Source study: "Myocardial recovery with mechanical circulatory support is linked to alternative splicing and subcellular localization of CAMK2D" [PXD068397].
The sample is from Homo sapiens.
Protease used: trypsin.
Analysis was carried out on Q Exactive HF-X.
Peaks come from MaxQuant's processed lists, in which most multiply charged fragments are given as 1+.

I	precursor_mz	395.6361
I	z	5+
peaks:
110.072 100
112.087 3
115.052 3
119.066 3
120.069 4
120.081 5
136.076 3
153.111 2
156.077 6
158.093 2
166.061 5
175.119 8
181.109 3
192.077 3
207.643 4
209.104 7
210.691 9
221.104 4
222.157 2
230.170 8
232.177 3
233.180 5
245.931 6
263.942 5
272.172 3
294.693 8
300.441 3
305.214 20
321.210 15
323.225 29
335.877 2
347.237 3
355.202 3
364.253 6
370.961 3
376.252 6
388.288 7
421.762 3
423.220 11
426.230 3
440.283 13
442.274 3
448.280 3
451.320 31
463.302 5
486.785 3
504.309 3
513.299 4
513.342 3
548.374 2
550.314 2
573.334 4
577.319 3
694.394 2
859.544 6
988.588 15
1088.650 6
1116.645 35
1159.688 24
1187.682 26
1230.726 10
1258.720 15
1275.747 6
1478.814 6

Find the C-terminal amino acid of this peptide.
K, that is, lysine.

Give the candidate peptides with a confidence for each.
#1 [TMTpro]-RRLEEQAAQHK[TMTpro] (confidence 0.98)

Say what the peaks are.
110.072: immonium H; 1116.645: b(6); 451.320: y(1); 1187.682: b(7); 1159.688: a(7); 305.214: tag ion; 988.588: b(5); 1258.720: b(8); 1230.726: a(8); 294.693: y(2)(2+); 859.544: b(4); 1088.650: a(6); 421.762: b(4)-NH3(2+); 112.087: immonium R-NH3; 550.314: b(6)-NH3(2+)

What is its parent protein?
Plectin (PLEC, Q15149), residues 2015 to 2025.